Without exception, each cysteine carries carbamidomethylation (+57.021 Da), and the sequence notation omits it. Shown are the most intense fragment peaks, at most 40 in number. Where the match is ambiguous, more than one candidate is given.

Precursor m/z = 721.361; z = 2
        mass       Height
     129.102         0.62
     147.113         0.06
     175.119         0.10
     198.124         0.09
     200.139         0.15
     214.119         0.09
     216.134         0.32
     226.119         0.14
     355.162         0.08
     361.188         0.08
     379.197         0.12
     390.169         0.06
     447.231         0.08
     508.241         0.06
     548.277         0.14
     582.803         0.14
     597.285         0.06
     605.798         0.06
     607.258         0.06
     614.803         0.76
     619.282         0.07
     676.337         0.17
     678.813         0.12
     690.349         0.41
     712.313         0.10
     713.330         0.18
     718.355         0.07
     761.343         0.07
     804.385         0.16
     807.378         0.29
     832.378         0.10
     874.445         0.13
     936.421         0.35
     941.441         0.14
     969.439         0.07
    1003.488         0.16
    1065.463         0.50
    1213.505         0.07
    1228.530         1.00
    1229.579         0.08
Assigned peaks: y1 +K = 147.113; y5 = 619.282; y6 +V = 718.355; y8 +GV = 874.445; y9 +E = 1003.488; y11++ +PQ = 614.803; b2 +VN = 214.119; y1-H2O = 129.102; y11-CH4SO++ = 582.803; y11-H2O++ = 605.798
Putative IDs: {"VNPQEGVVM(+15.99)HSTK": 0.99}
Matched intensity: 29% | Bonds covered: 6 of 12 | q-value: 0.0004
Apparently also in the isolation window: SKYEEMQTSANR, 2+, precursor 722.33. Ions: y1 = 175.119; b2 = 216.134; b3 = 379.197; y4 = 447.231; b4 = 508.241; y5 = 548.277; y6 = 676.337; y7 = 807.378; y8 = 936.421; y9 = 1065.463; y10 = 1228.530

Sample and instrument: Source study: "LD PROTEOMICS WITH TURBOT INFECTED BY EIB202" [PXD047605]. This one is from Scophthalmus maximus. Sample conditions: material: liver lipid droplets; time: 48 hours post-injection; treatment: PBS injection (control). Digestion of the proteins employed trypsin. The instrument in this experiment was Q Exactive HF; ions were fragmented by HCD.